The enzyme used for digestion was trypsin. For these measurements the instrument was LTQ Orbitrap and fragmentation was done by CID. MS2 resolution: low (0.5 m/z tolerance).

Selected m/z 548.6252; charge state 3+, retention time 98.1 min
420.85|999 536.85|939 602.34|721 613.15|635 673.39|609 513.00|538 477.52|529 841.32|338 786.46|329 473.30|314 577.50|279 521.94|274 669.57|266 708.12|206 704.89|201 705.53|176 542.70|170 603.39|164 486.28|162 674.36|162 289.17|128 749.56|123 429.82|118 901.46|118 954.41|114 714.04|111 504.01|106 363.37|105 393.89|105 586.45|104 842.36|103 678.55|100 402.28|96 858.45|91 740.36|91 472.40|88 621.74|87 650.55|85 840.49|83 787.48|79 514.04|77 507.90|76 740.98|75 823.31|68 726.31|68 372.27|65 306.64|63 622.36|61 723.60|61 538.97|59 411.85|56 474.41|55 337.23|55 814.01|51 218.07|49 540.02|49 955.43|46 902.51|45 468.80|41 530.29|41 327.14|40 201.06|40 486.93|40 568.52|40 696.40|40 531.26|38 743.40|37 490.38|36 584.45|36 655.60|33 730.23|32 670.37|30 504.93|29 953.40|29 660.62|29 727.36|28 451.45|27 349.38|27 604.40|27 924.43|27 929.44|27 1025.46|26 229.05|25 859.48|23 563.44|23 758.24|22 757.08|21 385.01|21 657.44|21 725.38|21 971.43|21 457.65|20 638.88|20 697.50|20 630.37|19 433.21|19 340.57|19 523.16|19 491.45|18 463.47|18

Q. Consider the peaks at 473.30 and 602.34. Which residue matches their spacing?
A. Here the gap is 129.04, a match for glutamate (E) with its residue mass of 129.04.

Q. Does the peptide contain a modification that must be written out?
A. None to report.

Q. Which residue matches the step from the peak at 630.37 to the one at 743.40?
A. A residue mass of 113.08, that of leucine or isoleucine (L/I), matches the observed gap of 113.03.

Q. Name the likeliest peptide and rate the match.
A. QTDRELDLAEALAAK (confidence 0.99)

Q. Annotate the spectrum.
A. 218.07 y2; 289.17 y3; 402.28 y4; 473.30 y5; 602.34 y6; 673.39 y7; 337.23 y7++; 786.46 y8; 393.89 y8++; 901.46 y9; 507.90 y10++; 650.55 y12++; 708.12 y13++; 472.40 y13+++; 630.37 b5; 743.40 b6; 858.45 b7; 429.82 b7++; 971.43 b8; 486.28 b8++; 521.94 b9++; 586.45 b10++; 621.74 b11++; 678.55 b12++; 714.04 b13++; 327.14 b3-H2O; 725.38 b6-H2O; 726.31 b6-NH3; 420.85 b7-H2O++; 954.41 b8-NH3; 477.52 b8-H2O++; 513.00 b9-H2O++; 577.50 b10-H2O++; 669.57 b12-H2O++; 704.89 b13-H2O++; 740.36 b14-H2O++; 749.56 b14++ or y14-H2O++; 542.70 prec-H2O+++; 474.41 y5 isotope; 603.39 y6 isotope; 674.36 y7 isotope; 727.36 b6-NH3 isotope; 787.48 y8 isotope; 859.48 b7 isotope; 902.51 y9 isotope; 955.43 b8-NH3 isotope

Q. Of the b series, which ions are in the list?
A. b5, b6, b7, b8, b9, b10, b11, b12 and b13.

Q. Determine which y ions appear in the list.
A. y2, y3, y4, y5, y6, y7, y8, y9, y10, y12 and y13.

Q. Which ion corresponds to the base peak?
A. The signal at m/z 420.85 corresponds to b7-H2O++, namely the first 7 residues (QTDRELD), charge 2+ after loss of water.

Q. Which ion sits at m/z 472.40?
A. Assignment for m/z 472.40: y13+++, i.e. the last 13 residues (DRELDLAEALAAK), charge 3+.